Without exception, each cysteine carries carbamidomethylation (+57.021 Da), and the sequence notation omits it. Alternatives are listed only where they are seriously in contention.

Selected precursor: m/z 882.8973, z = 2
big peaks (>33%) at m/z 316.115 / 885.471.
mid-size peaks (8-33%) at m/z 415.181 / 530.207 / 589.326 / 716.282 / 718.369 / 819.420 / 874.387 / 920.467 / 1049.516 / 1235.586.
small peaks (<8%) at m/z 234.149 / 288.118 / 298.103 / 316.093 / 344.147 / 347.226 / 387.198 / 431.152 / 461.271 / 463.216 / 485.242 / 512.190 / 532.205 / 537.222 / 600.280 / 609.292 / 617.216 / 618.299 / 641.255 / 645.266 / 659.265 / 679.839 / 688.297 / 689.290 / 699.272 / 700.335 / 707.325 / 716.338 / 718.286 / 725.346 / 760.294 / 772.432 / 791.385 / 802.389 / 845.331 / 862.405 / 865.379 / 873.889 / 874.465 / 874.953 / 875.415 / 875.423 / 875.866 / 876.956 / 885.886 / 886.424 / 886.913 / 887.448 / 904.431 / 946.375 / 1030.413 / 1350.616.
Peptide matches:
1. DAEVDWETTEQNISK, 99%
Modifications: none
Monoisotopic mass: 1763.7850 Da
Error: -2.8 ppm
Bonds covered: 11 of 14
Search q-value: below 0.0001
Observed mass: 1763.780 Da
Order taken from the database: D1-E3, S14-K15
Annotation: y2 at 234.15, a3 at 288.12, b3-18 at 298.10, b3 at 316.12, internal EVD at 344.15, y3 at 347.23, b4 at 415.18, internal DWE at 431.15, y4 at 461.27, b5-18 at 512.19, b5 at 530.21, internal DWET at 532.21, y5 at 589.33, y10-18(2+) at 609.29, y10(2+) at 618.30, a6 at 688.30, b6 at 716.28, y12-18(2+) at 716.34, y6 at 718.37, y12(2+) at 725.35, y7-17 at 802.39, y7 at 819.42, b7 at 845.33, parent-18(2+) at 873.89, parent-17(2+) at 874.39, y8 at 920.47, b8 at 946.38, y9 at 1049.52, y10 at 1235.59, y11 at 1350.62

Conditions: The sample analysed here came from Flavobacterium sp. F52. The sample: strain: DSM2064 (UW101); material: whole cells; medium: minimal A medium with xyloglucan. Digested with trypsin. Recorded on Orbitrap Fusion.